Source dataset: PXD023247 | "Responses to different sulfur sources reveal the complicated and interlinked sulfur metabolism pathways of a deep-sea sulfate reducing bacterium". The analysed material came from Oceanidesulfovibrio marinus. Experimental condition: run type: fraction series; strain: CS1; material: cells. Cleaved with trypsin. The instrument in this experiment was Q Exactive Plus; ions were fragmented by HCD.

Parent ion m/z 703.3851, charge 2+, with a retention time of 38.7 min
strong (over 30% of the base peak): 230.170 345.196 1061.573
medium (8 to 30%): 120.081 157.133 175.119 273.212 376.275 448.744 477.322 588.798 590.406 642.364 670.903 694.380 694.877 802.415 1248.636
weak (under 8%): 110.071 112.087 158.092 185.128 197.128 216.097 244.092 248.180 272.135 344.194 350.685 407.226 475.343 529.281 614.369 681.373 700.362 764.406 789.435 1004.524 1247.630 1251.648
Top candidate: (+229.16)-DPSIFTNLGGR (high)
Mods: a TMT 6/10/11-plex tag on the N-terminus; Molecular formula: C59[13C]4H101N16[15N]O19; Error: -0.5 ppm; Matched intensity: 62%; Bonds covered: 6 of 10; Taxon: Oceanidesulfovibrio marinus; Observed mass: 1404.756 Da
Marked peaks:
175.119 → y1
764.406 → y7
1061.573 → y10
345.196 → b1
529.281 → b3
642.364 → b4
789.435 → b5
1004.524 → b7
158.092 → y1-NH3
272.135 → y3-NH3
614.369 → a4
694.380 → parent-H2O 2+
694.877 → parent-NH3 2+
216.097 → internal TN
112.087 → imm(R-NH3)
120.081 → imm(F)
230.170 → cleaved tag